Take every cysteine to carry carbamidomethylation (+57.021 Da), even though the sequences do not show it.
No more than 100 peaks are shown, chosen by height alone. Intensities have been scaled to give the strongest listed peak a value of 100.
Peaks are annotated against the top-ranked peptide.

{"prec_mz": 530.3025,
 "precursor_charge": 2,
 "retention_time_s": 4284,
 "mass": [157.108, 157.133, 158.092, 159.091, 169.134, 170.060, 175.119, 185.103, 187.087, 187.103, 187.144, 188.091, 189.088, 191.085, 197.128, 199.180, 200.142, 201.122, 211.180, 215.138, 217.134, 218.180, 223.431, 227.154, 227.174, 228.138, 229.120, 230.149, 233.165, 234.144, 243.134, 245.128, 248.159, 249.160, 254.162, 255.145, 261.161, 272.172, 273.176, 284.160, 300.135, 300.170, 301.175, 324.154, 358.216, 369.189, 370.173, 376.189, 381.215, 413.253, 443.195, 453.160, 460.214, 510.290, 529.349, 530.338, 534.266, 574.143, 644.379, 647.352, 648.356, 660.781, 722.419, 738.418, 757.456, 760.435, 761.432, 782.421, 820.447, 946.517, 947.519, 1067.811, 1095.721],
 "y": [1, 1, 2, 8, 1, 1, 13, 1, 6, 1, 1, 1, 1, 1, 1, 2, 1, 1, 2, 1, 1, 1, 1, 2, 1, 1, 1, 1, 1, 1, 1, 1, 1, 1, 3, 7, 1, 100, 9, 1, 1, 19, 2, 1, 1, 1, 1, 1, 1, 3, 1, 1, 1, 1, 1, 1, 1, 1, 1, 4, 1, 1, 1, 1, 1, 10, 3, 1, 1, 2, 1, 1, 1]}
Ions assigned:
y1-18: 157.11
y1-17: 158.09
immonium W: 159.09
y1: 175.12
LI-28 internal: 199.18
LI internal: 227.17
IF-28 internal: 233.17
y2-18: 254.16
y2-17: 255.15
IF internal: 261.16
y2: 272.17
y2 13C: 273.18
b2: 300.17
b2 13C: 301.18
y3-18: 369.19
y3-17: 370.17
IFD internal: 376.19
b3: 413.25
y4: 534.27
y5: 647.35
y5 13C: 648.36
y6: 760.44
y6 13C: 761.43
y7: 946.52
y7 13C: 947.52
Candidates:
#1 IWLIFDPR | 99%
PTMs: none | Precursor mass error: -0.8 ppm | Neutral mass: 1058.590 Da

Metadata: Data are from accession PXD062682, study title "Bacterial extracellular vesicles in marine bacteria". Seawater (~6 m) pre-filtered at 3 µm; cells collected on 0.22 µm filters; filtrate concentrated by tangential flow filtration (100 kDa), BEVs purified on an iodixanol gradient; proteins TCA-precipitated, reduced, alkylated, trypsin-digested; label-free LC-MS/MS on Q Exactive. Sample details: organism: marine metagenome; setting: surface seawater, about 6 m depth, South Pacific Ocean. The protease here was trypsin. Spectra from Q Exactive HF, fragmentation method HCD.